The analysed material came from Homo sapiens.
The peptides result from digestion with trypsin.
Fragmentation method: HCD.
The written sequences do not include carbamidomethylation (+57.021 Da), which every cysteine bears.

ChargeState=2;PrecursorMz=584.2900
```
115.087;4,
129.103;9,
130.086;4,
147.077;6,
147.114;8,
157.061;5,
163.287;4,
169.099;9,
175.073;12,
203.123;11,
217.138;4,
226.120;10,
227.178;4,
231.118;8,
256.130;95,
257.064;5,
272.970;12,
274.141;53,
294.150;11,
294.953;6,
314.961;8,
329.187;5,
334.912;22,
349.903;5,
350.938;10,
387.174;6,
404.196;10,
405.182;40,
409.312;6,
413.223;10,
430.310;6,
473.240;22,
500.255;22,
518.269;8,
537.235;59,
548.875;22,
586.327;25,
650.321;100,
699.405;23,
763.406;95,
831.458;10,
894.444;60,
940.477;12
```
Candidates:
* SSVMLLDQM(+15.99)K	0.90
Chemical formula: C48H86N12O17S2
Calculated mass: 1166.5675 Da
Explained intensity: 81%
Bonds covered: 7 of 9
Ions assigned: y1-H2O at 129.103; y1-NH3 at 130.086; a2 at 147.077; y1 at 147.114; b2-H2O at 157.061; b2 at 175.073; int(VM-CO) at 203.123; int(LL) at 227.178; int(VM) at 231.118; b3-H2O at 256.130; b3 at 274.141; y2 at 294.150; b4-H2O at 387.174; y3-H2O at 404.196; b4 at 405.182; y4-CH4SO at 473.240; b5-H2O at 500.255; b5 at 518.269; y4 at 537.235; y5-CH4SO at 586.327; y5 at 650.321; y6-CH4SO at 699.405; y6 at 763.406; y7 at 894.444